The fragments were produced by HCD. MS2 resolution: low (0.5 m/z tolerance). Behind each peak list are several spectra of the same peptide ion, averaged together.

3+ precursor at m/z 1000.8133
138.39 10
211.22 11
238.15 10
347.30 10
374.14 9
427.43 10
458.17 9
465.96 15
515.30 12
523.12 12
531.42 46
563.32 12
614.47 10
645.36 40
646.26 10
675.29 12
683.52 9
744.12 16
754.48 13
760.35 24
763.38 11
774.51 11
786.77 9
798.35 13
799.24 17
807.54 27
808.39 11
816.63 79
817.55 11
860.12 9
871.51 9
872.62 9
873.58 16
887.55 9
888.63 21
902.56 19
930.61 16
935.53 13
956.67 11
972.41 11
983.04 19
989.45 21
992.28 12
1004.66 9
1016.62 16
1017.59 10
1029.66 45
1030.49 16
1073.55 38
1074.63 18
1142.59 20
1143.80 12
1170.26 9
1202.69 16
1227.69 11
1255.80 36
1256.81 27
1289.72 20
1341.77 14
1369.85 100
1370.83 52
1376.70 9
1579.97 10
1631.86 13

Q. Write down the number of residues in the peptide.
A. A total of 29 residues.

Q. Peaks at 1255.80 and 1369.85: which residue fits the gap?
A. The interval measures 114.05 and matches asparagine (N), residue mass 114.04.

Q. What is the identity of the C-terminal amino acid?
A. Arginine (R).

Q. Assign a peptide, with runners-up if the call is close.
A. SSAQEGDRVVLLNPGTSSEGQQDNPSTAR, very high

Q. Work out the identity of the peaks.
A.
y3: 347.30
y5: 531.42
y6: 645.36
y7: 760.35
y8: 888.63
y9: 1016.62
y10: 1073.55
y11: 1202.69
y12: 1289.72
y13: 1376.70
y16: 1631.86
y16++: 816.63
y17++: 873.58
b7: 675.29
b9: 930.61
b9++: 465.96
b10: 1029.66
b10++: 515.30
b11: 1142.59
b12: 1255.80
b13: 1369.85
y8-NH3: 871.51
y16-H2O++: 807.54
a9: 902.56
y6 isotope: 646.26
y9 isotope: 1017.59
b10 isotope: 1030.49
y10 isotope: 1074.63
b12 isotope: 1256.81
b13 isotope: 1370.83